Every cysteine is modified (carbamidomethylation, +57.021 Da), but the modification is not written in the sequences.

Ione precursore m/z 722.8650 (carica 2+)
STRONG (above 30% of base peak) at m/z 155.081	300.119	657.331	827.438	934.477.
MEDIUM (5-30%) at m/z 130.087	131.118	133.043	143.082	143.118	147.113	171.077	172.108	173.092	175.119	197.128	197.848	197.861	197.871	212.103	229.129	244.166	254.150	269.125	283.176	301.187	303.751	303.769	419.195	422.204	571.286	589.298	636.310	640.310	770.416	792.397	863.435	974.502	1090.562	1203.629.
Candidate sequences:
* AEGPGVAAGVGEGAFR, probability 90%
Mods: none
Calculated mass: 1443.7106 Da
Matched intensity: 25%
Bond coverage: 6 of 15
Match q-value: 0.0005
Order taken from the database: A1-P4, G5-V6, G9-V10, G11-F15
Peak identities:
934.477 → y10
863.435 → y9
636.310 → y6
792.397 → y8
1090.562 → y12
175.119 → y1
254.150 → internal PGV
212.103 → internal GPG
173.092 → a2

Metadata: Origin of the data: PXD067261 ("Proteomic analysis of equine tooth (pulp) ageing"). The sample under study is from Equus caballus. The sample was digested using trypsin. Note that the instrument was Q Exactive HF.